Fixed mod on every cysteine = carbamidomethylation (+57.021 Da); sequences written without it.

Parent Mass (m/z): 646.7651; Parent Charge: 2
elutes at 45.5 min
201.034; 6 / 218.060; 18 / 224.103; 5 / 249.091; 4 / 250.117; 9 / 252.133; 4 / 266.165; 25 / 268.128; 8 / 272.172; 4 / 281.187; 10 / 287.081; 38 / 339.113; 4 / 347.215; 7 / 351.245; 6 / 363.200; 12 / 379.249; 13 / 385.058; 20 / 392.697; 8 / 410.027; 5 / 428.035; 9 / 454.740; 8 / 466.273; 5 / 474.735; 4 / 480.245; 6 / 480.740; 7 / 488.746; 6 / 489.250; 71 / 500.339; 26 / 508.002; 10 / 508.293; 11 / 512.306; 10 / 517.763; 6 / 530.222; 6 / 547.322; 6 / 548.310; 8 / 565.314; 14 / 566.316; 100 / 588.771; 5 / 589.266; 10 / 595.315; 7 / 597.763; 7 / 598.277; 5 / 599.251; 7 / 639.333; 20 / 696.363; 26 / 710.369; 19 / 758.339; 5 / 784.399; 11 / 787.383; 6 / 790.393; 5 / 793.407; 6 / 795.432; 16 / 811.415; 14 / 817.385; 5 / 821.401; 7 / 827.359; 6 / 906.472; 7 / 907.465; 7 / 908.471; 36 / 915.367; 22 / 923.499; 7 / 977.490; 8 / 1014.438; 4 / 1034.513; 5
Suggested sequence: CGS[Phospho]PTAMEIDK[Label:2H(4)]
Estimated confidence: firm, 99%
Calculated mass: 1291.5127 Da; Matched intensity: 40%; Bonds covered: 8 of 10; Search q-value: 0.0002; Taxon: Homo sapiens
Identified fragments: [(218.060, "b(2)+"), (266.165, "y(2)+"), (287.081, "b(3)-H3PO4+"), (379.249, "y(3)+"), (385.058, "b(3)+"), (454.740, "y(8)++"), (489.250, "y(9)-H3PO4++"), (508.293, "y(4)+"), (517.763, "y(10)-H3PO4++"), (639.333, "y(5)+"), (710.369, "y(6)+"), (793.407, "y(7)-H2O+"), (811.415, "y(7)+"), (908.471, "y(8)+"), (977.490, "y(9)-H3PO4+"), (1034.513, "y(10)-H3PO4+")]

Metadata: Organism of origin: Homo sapiens. Proteins were proteolysed with trypsin. The mass spectrometer used was Q Exactive HF-X, with HCD as the fragmentation method.